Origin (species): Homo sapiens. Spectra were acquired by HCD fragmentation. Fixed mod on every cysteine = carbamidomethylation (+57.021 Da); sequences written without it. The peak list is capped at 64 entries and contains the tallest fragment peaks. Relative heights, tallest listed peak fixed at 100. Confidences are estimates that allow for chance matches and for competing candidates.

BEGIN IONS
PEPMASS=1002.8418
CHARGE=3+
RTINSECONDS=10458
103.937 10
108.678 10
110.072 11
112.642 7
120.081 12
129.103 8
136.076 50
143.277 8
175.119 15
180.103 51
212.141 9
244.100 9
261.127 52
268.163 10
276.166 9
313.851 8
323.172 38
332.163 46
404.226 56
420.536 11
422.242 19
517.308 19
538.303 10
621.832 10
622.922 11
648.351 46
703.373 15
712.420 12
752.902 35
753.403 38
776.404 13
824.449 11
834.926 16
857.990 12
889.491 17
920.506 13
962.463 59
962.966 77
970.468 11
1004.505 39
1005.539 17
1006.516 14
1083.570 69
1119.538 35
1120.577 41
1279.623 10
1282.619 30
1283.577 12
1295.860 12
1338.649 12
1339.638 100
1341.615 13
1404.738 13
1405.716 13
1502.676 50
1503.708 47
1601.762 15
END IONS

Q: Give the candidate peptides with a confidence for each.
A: IM(ox)APGLLHAYPPQVYGYDDLQMLQTR, 0.99

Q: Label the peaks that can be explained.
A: 110.072 (imm(H)), 136.076 (imm(Y)), 175.119 (y1), 261.127 (b2), 268.163 (b3-CH4SO), 276.166 (y2), 323.172 (internal-PPQ), 332.163 (b3), 404.226 (y3), 422.242 (b5-CH4SO), 517.308 (y4), 648.351 (y5), 703.373 (b13^2), 712.420 (b7), 752.902 (b14^2), 753.403 (b14^2 M+1), 776.404 (y6), 889.491 (y7), 920.506 (b9), 962.463 (y16^2), 962.966 (y16^2 M+1), 1004.505 (y8), 1083.570 (b10), 1119.538 (y9), 1282.619 (y10), 1339.638 (y11), 1405.716 (b13), 1502.676 (y12), 1601.762 (y13)

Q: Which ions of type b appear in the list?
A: b2, b3, b7, b9, b10, b13 and b14.

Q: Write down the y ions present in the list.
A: y1, y2, y3, y4, y5, y6, y7, y8, y9, y10, y11, y12, y13 and y16.

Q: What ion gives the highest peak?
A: mz=1339.638; ion=y11; description=the last 11 residues (GYDDLQMLQTR), charge 1+